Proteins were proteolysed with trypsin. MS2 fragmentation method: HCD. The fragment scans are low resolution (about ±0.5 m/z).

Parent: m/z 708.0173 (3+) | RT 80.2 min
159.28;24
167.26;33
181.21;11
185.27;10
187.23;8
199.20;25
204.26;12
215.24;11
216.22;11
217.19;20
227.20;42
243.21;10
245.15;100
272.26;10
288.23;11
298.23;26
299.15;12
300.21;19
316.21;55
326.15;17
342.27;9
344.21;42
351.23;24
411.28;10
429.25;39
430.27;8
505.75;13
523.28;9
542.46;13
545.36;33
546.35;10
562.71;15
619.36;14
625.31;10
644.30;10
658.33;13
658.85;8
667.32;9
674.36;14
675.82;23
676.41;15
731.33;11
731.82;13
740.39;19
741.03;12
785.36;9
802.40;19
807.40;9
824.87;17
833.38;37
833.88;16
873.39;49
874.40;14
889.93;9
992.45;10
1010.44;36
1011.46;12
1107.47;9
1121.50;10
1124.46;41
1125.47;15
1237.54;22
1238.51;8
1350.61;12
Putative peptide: EDVIWELLNHAQEH[Carbamidomethyl]FGK
Reliability: 85%
Competing matches: none close
Modified residues: carbamidomethylation on H14
Precursor error: +1.0 ppm
Explained intensity: 67%
Backbone bonds with an ion: 14 of 16
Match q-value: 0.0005
Measured neutral mass: 2121.030 Da
Order taken from the database: E1-D2, G16-K17
Assignments:
159.28;24 = W immonium
167.26;33 = ?
181.21;11 = ?
185.27;10 = ?
187.23;8 = ?
199.20;25 = ?
204.26;12 = y2
215.24;11 = ?
216.22;11 = ?
217.19;20 = a2
227.20;42 = b2-H2O
243.21;10 = ?
245.15;100 = b2
272.26;10 = ?
288.23;11 = ?
298.23;26 = ?
299.15;12 = ?
300.21;19 = ?
316.21;55 = a3
326.15;17 = b3-H2O
342.27;9 = ?
344.21;42 = b3
351.23;24 = y3
411.28;10 = ?
429.25;39 = a4
430.27;8 = ?
505.75;13 = y8^2
523.28;9 = ?
542.46;13 = ?
545.36;33 = y4
546.35;10 = y4 M+1
562.71;15 = y9^2
619.36;14 = y10^2
625.31;10 = b10^2 or b5-H2O
644.30;10 = ?
658.33;13 = ?
658.85;8 = ?
667.32;9 = ?
674.36;14 = y5
675.82;23 = y11^2
676.41;15 = ?
731.33;11 = ?
731.82;13 = ?
740.39;19 = y12^2
741.03;12 = ?
785.36;9 = y6-NH3
802.40;19 = y6
807.40;9 = ?
824.87;17 = ?
833.38;37 = y13^2
833.88;16 = ?
873.39;49 = y7
874.40;14 = y7 M+1
889.93;9 = y14^2
992.45;10 = ?
1010.44;36 = y8
1011.46;12 = y8 M+1
1107.47;9 = ?
1121.50;10 = ?
1124.46;41 = y9
1125.47;15 = y9 M+1
1237.54;22 = y10
1238.51;8 = y10 M+1
1350.61;12 = y11